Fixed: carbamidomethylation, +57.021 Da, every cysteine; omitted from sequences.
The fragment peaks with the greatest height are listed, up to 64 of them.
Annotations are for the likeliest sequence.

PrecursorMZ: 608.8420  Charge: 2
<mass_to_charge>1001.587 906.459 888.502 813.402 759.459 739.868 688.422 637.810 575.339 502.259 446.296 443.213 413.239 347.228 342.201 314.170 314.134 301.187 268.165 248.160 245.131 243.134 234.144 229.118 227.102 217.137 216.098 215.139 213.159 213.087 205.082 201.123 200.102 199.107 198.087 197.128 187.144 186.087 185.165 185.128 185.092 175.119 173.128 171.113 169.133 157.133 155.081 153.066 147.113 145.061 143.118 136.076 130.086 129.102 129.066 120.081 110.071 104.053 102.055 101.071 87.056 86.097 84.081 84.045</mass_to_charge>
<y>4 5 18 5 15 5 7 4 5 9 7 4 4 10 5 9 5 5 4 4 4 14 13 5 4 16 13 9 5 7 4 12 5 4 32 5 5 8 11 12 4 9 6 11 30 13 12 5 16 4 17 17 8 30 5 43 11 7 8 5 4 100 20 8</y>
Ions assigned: y1 147.113, y2 234.144, y3 347.228, y4 446.296, y5 575.339, y6 688.422, y7 759.459, y8 888.502, y9 1001.587, b2 145.061, b3 216.098, y1-H2O 129.102, y1-NH3 130.086, b3-H2O 198.087, internal ALE 314.170, internal LEV 342.201, internal ALEV 413.239, internal EALE 443.213, imm. E-H2O 84.045, imm. K-NH3 84.081, imm. L/I 86.097, imm. E 102.055
Peptide candidates:
#1 GSALEALEVLSK (confidence 99%)
Molecular formula: C53H93N13O19
Calculated mass: 1215.6711 Da
Error: -1.3 ppm
Explained intensity: 48%
Bond coverage: 10 of 11
Source protein: Elongation factor Tu (tuf, B5Y989)
Species: Coprothermobacter proteolyticus
Measured neutral mass: 1215.669 Da

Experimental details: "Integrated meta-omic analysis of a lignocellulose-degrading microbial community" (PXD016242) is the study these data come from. Conditions of this sample: organism: SEM1b microbial consortium (Ruminiclostridium thermocellum, Coprothermobacter proteolyticus, Methanothermobacter thermautotrophicus and others); material: cells from culture; medium: spruce cellulose medium; time: 13 h. Digest: trypsin. These are HCD spectra acquired on Q Exactive.